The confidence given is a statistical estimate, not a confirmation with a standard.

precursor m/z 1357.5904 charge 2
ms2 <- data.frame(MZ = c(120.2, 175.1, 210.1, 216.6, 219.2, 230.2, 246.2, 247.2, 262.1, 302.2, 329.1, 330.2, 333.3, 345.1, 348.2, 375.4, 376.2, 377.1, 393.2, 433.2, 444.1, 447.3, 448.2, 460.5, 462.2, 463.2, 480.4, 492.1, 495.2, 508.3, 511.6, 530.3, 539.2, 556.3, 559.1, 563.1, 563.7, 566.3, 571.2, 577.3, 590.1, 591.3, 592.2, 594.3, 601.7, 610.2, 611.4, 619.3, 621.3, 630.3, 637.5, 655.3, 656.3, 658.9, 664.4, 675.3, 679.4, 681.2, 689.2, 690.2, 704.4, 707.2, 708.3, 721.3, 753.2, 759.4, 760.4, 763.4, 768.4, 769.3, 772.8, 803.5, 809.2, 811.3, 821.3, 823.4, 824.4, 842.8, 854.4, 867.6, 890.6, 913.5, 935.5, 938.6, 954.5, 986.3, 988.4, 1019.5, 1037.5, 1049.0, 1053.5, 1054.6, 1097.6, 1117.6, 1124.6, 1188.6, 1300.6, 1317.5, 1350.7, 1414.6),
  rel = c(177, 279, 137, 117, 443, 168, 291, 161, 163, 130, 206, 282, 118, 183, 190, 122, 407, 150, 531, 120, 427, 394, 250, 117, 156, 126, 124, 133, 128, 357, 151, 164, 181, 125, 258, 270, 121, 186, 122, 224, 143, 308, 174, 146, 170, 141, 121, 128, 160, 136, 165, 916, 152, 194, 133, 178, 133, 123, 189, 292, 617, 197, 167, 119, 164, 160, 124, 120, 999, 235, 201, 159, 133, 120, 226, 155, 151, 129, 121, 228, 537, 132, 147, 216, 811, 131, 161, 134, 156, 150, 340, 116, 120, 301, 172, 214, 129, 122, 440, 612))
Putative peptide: FVEAM(ox)NDDFNTPEAYSVLFDM(ox)AR, confident
Modifications: oxidation on M5 and oxidation on M21
Calculated monoisotopic mass: 2713.1676 Da
Intensity explained: 38%
Cleavages seen: 17 of 22
Neutral mass: 2713.166 Da
Annotated peaks:
* 175.1 = y1
* 219.2 = a2
* 246.2 = y2
* 247.2 = b2
* 348.2 = a3
* 376.2 = b3
* 377.1 = b3 M+1
* 393.2 = y3
* 447.3 = b4
* 508.3 = y4
* 566.3 = a5
* 594.3 = b5
* 655.3 = y5
* 656.3 = y5 M+1
* 708.3 = b6
* 768.4 = y6
* 769.3 = y6 M+1
* 823.4 = b7
* 867.6 = y7
* 954.5 = y8
* 1117.6 = y9
* 1188.6 = y10
* 1300.6 = b11
* 1414.6 = y12

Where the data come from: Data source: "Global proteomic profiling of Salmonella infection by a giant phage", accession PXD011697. Sample: Salmonella phage SPN3US. Experimental condition: material: cells; medium: M9CA medium with glucose. The sample was digested using trypsin. Note that the instrument was Orbitrap Fusion Lumos. Fragment masses are of low resolution, good to about 0.5 m/z.